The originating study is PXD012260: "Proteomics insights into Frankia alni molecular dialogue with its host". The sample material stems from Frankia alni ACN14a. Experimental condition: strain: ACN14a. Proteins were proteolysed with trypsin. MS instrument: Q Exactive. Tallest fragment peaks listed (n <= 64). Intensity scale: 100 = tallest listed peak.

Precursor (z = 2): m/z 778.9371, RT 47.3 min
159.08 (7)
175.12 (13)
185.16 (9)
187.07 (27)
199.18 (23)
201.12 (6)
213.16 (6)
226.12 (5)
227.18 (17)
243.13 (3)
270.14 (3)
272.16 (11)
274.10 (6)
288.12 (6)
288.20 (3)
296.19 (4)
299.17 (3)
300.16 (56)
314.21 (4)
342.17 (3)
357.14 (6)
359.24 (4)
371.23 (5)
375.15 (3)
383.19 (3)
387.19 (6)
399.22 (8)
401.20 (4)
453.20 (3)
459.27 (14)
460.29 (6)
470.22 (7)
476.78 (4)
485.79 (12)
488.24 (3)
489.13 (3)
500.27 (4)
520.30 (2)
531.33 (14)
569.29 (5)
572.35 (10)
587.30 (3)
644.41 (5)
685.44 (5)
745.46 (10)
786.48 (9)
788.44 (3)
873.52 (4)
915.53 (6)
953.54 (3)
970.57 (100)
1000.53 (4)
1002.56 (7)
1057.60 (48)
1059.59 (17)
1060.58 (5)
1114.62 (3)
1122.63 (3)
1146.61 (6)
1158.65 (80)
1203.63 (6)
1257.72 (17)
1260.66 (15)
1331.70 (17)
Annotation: y1 = 175.12 | y2 = 288.20 | y3 = 359.24 | y4 = 460.29 | y5 = 531.33 | y6 = 644.41 | y7 = 745.46 | y8 = 873.52 | y9 = 970.57 | y9(2+) = 485.79 | y10 = 1057.60 | y11 = 1158.65 | y12 = 1257.72 | b2 = 187.07 | b3 = 300.16 | b4 = 399.22 | b5 = 500.27 | b6 = 587.30 | y9-NH3 = 953.54 | y9-H2O(2+) = 476.78 | y10-H2O(2+) = 520.30 | b6-H2O = 569.29 | a2 = 159.08 | a3 = 272.16 | a4 = 371.23 | int(IV-CO) = 185.16 | int(VT) = 201.12 | int(IV) = 213.16 | int(PQ) = 226.12 | int(EI) = 243.13 | int(IVT-H2O) = 296.19 | int(IVT) = 314.21
Top candidate: GEIVTSPQTIATAIR (prob. 99%)
Modifications: none
Explained intensity: 68%
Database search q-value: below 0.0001
Protein match: Threonine synthase (thrC, Q0RD96)
Residues: 280-294
Measured neutral mass: 1555.860 Da
Stretches of unproven order: G1-E2
Likely co-fragmented peptide: LLAGGSGSETLLGGAVR [z=2] - b2 = 227.18 | y5 = 459.27 | y6 = 572.35 | y7 = 685.44 | y8 = 786.48 | y9 = 915.53 | y10 = 1002.56 | y12 = 1146.61 | y13 = 1203.63 | y14 = 1260.66 | y15 = 1331.70